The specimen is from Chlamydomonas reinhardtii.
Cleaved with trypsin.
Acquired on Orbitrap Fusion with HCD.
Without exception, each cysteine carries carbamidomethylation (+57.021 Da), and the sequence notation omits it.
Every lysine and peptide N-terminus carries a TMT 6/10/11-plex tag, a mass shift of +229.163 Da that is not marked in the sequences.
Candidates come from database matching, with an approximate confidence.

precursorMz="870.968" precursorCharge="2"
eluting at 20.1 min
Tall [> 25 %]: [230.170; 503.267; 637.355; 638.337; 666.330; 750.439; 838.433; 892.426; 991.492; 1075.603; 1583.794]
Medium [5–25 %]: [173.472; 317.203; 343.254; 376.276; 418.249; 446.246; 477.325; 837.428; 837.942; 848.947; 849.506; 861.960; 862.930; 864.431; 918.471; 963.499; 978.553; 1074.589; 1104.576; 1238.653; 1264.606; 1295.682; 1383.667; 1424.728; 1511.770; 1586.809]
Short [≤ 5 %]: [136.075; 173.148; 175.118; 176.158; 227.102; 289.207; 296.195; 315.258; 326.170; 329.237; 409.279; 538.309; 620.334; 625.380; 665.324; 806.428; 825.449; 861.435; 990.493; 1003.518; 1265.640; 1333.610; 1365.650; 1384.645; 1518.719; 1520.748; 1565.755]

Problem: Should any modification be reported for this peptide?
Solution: No, there is none to report.

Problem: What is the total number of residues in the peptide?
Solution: The peptide is 11 residues long.

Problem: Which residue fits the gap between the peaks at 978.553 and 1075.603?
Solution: gap=97.050; residue=proline (P); residue mass=97.053

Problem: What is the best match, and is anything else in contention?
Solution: SEGYPEVICTK
Estimated probability: 0.99
Lower-ranked matches: none

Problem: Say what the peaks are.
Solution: 376.28 (y1), 477.33 (y2), 637.36 (y3), 750.44 (y4), 849.51 (y5), 978.55 (y6), 1075.60 (y7), 538.31 (y7^2), 1238.65 (y8), 1295.68 (y9), 1424.73 (y10), 317.20 (b1), 446.25 (b2), 503.27 (b3), 666.33 (b4), 892.43 (b6), 991.49 (b7), 1104.58 (b8), 1264.61 (b9), 1365.65 (b10), 620.33 (y3-NH3), 289.21 (a1), 418.25 (a2), 638.34 (a4), 864.43 (a6), 963.50 (a7), 861.96 (p-H2O^2), 227.10 (internal PE), 326.17 (internal PEV), 136.08 (Imm-Y), 230.17 (tag ion)